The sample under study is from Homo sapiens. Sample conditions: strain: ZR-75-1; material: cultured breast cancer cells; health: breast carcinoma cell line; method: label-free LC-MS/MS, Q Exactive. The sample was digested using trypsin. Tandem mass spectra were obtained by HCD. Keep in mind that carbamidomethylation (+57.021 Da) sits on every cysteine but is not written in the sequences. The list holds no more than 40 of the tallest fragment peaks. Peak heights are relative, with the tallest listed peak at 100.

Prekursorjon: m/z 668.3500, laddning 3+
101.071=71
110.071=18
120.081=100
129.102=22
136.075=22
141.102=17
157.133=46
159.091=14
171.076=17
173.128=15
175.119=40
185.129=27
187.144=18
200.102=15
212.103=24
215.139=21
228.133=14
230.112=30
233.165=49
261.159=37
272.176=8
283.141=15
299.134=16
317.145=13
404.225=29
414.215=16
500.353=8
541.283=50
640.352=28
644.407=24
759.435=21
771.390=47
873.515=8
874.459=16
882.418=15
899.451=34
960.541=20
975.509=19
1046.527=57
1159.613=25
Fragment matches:
* 175.12 = y1
* 404.23 = y3
* 541.28 = y4
* 640.35 = y5
* 771.39 = y6
* 899.45 = y7
* 1046.53 = y8
* 1159.61 = y9
* 185.13 = b2
* 882.42 = y7-NH3
* 157.13 = a2
* 187.14 = TL-CO internal
* 212.10 = TQ-H2O internal
* 215.14 = TL internal
* 230.11 = TQ internal
* 233.17 = LF-CO internal
* 261.16 = LF internal
* 299.13 = STQ-H2O internal
* 317.15 = STQ internal
* 101.07 = imm(Q)
* 110.07 = imm(H)
* 120.08 = imm(F)
Best match: LAQ(+0.98)TLSTQLFQMVHTQR
Estimated confidence: about even, 50%
Not ruled out: LAQTLSTQ(+0.98)LFQMVHTQR, about even, 45%
The doubt is over which residue is modified.